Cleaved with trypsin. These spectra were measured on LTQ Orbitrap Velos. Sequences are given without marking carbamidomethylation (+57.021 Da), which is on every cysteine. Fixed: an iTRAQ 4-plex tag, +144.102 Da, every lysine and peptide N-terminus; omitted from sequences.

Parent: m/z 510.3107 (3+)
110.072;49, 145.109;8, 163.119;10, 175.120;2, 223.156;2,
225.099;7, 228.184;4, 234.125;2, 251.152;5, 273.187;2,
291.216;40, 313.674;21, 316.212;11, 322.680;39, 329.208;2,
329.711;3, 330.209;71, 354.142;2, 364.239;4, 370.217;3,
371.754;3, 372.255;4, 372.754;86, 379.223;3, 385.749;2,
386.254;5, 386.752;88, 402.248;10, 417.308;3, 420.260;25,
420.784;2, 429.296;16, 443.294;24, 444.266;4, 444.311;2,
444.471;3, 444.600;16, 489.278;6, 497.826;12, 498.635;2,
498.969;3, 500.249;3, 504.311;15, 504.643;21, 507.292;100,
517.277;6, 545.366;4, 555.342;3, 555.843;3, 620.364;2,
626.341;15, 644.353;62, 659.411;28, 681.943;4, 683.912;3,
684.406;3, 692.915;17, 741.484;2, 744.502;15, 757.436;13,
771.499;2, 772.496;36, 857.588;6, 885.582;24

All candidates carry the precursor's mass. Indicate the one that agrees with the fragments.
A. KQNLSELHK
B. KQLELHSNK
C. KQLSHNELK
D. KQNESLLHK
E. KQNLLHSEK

Select E (KQNLLHSEK).

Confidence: 0.99
Peak annotations: 110.072 [imm. H]; 145.109 [intact tag]; 223.156 [int(LH-CO)]; 225.099 [int(HS)]; 251.152 [int(LH)]; 273.187 [b2^2+]; 291.216 [y1]; 313.674 [y4-H2O^2+]; 322.680 [y4^2+]; 330.209 [b3^2+]; 354.142 [int(HSE)]; 364.239 [int(LLH)]; 370.217 [y5-H2O^2+]; 379.223 [y5^2+]; 386.752 [b4^2+]; 402.248 [y2-H2O]; 417.308 [b1]; 420.260 [y2]; 443.294 [b5^2+]; 489.278 [y3-H2O]; 504.311 [p-H2O^3+]; 504.643 [p-NH3^3+]; 507.292 [y3]; 545.366 [b2]; 555.342 [b7^2+]; 555.843 [b7^2+ iso1]; 626.341 [y4-H2O]; 644.353 [y4]; 659.411 [b3]; 744.502 [a4]; 757.436 [y5]; 772.496 [b4]; 857.588 [a5]; 885.582 [b5]